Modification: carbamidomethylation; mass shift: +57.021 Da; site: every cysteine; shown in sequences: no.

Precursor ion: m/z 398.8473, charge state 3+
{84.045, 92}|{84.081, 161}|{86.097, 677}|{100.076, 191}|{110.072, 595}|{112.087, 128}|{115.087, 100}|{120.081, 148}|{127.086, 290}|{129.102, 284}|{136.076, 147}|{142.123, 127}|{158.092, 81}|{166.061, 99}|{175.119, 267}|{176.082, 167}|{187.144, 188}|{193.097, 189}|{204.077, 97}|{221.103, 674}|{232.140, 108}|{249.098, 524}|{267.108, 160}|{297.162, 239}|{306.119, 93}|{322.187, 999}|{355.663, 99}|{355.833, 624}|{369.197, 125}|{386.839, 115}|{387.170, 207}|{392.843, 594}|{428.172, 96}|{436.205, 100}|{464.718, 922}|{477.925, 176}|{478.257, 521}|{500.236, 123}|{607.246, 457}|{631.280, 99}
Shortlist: {"EHGYDRDFR": 0.99}
PTMs: none | Monoisotopic mass: 1193.5214 Da | Precursor error: -1.1 ppm | Protein: YLP motif-containing protein 1 (YLPM1, P49750) | Location: 1358-1366 | Taxon: Homo sapiens | Measured neutral mass: 1193.520 Da | Order taken from the database: Y4-D5, R6-D7
Ions assigned:
* 175.12 = y1 +R
* 322.19 = y2 +F
* 297.16 = y4++ +RD
* 436.21 = y6++ +YD
* 464.72 = y7++ +G
* 355.83 = y8+++ +H
* 267.11 = b2 +EH
* 158.09 = y1-NH3
* 249.10 = b2-H2O
* 306.12 = b3-H2O
* 428.17 = b7-H2O++
* 392.84 = precursor-H2O+++
* 84.05 = imm. E-H2O
* 110.07 = imm. H
* 112.09 = imm. R-NH3
* 120.08 = imm. F
* 136.08 = imm. Y

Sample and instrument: Source organism: Homo sapiens. Sample details: method: label-free. Enzymatic digestion was performed using trypsin. The peptide ions were fragmented by HCD.